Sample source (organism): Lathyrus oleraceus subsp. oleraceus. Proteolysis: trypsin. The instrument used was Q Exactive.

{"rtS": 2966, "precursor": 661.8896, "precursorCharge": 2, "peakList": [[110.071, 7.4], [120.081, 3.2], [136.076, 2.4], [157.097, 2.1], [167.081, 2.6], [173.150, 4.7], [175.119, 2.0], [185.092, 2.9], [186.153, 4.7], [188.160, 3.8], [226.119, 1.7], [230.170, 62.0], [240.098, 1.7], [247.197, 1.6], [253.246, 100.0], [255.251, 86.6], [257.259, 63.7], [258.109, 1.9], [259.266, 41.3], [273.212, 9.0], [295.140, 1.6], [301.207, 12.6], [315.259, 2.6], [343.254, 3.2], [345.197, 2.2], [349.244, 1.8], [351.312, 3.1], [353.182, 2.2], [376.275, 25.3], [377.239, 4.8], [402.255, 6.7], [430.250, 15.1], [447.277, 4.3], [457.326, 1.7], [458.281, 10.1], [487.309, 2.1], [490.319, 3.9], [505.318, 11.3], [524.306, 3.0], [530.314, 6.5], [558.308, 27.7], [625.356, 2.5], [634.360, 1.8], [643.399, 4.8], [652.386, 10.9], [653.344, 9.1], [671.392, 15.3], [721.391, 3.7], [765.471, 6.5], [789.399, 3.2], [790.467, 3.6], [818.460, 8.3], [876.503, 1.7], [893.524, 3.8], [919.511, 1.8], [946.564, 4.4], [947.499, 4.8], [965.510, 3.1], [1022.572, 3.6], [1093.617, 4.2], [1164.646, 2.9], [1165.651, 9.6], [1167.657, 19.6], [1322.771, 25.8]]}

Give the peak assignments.
230.170 tag ion, 558.308 b3, 1322.771 p, 376.275 y1, 671.392 b4, 430.250 b2, 301.207 b1, 505.318 y2, 652.386 y3, 273.212 a1, 818.460 b5, 402.255 a2, 530.314 a3, 765.471 y4, 643.399 a4, 947.499 b6, 893.524 y5, 790.467 a5, 1022.572 y6, 120.081 immonium F, 487.309 y2-H2O, 919.511 a6, 876.503 y5-NH3

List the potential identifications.
(+229.16)-AEQLFEK(+229.16), secure

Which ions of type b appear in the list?
b1, b2, b3, b4, b5 and b6.